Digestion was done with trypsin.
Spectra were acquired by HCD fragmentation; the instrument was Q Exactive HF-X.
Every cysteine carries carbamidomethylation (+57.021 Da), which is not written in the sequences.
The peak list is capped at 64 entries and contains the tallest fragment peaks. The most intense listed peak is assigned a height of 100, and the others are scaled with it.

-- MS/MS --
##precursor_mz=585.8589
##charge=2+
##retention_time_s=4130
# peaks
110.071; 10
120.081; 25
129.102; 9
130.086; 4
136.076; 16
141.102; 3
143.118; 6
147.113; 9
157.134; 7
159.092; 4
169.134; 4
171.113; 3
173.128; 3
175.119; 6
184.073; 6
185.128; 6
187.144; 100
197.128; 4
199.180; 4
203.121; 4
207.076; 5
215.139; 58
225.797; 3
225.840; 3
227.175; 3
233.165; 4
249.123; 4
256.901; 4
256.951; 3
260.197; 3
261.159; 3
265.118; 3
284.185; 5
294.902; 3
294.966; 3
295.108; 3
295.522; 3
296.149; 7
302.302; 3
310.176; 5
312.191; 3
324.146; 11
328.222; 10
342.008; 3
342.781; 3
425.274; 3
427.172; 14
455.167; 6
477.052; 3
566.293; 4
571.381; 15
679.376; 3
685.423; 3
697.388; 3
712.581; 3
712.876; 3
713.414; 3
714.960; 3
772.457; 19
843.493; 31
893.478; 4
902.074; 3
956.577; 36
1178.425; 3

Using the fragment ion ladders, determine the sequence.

Since the precursor at m/z 585.8589 has charge 2+, its neutral mass is 1169.703 Da.

y-ion ladder, read starting at the C-terminus, from H2O plus a proton (19.018):
y1 147.113: +128.095 = K
y2 260.197: +113.084 = L/I
y? 571.381: +311.184 = an open gap
y? 685.423: +114.042 = N
y? 772.457: +87.034 = S
y? 843.493: +71.036 = A
y? 956.577: +113.084 = L/I
From the final y ion to the full peptide (MH+): 214.13 = a gap consistent with L/I + T

Beginning at a proton (1.007), read the b ions from the N-terminus:
b2 215.139: +214.132 = a gap consistent with L/I + T
b3 328.222: +113.083 = L/I
b? 697.388: +369.166 = an open gap

Across the two ladders, b 697.388 to the complement of y 571.381: 97.05 = P
Across the two ladders, b 697.388 to the complement of y 260.197: 214.13 = a gap consistent with L/I + T

Reading, N- to C-terminus: {214.132}LASNP{214.13}LK (unresolved stretches are given as masses). L is written for L/I.

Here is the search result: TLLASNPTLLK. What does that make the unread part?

214.132 Da is TL, whose residues add up to 214.132.
214.13 Da is TL, whose residues add up to 214.132.
The whole peptide comes to 1169.702 Da, against 1169.703 measured.

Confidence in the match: very strong
Annotated peaks:
129.102 y1-H2O
130.086 y1-NH3
147.113 y1
157.134 internal LA-CO
185.128 internal LA
187.144 a2
197.128 b2-H2O
199.180 internal LL-CO
215.139 b2
227.175 internal LL
260.197 y2
312.191 internal PTL
328.222 b3
425.274 internal PTLL
571.381 y5
679.376 b7-H2O
685.423 y6
697.388 b7
772.457 y7
843.493 y8
956.577 y9